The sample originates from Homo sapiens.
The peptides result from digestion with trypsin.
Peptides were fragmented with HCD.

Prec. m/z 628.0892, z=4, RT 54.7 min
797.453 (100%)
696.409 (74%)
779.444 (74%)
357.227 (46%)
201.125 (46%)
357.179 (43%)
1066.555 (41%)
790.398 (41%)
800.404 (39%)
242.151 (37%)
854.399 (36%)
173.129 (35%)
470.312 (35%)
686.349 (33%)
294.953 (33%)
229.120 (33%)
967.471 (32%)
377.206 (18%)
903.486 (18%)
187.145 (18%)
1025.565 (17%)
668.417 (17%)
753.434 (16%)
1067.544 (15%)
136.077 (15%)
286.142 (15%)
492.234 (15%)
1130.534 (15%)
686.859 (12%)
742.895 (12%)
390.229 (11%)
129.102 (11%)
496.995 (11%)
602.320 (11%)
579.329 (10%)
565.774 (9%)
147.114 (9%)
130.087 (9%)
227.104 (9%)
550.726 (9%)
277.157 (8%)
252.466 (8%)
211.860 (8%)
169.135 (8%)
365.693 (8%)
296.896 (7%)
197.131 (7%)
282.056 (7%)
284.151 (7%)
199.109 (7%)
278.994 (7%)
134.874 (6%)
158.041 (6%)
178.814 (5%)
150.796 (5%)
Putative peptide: SIRLPETIDLGALYLSM(ox)KDTEK, probability 0.99
PTMs: oxidation on M17; Precursor error: +5.2 ppm; Protein's organism: Homo sapiens; Measured neutral mass: 2508.328 Da; Residues whose order the peaks leave open: S1-I2, P5-E6, G11-L13, S16-K18, T20-E21
Explained peaks: 797.453 b7, 696.409 b6, 779.444 b7-H2O, 357.227 b3, 201.125 b2, 357.179 int DLGA, 1066.555 y9-CH4SO, 790.398 y7-CH4SO, 800.404 y14^2+, 242.151 int LGA, 854.399 y7, 173.129 a2, 470.312 b4, 686.349 y12^2+, 229.120 int ID, 967.471 y8, 377.206 y3, 903.486 y8-CH4SO, 1025.565 b9, 668.417 a6, 136.077 Y immonium, 286.142 int DLG, 492.234 y4, 1130.534 y9, 742.895 y13^2+, 390.229 b7-H2O^2+, 129.102 y1-H2O, 602.320 y5-H2O, 565.774 y9^2+, 147.114 y1, 130.087 y1-NH3, 227.104 int PE, 277.157 int LY, 199.109 int PE-CO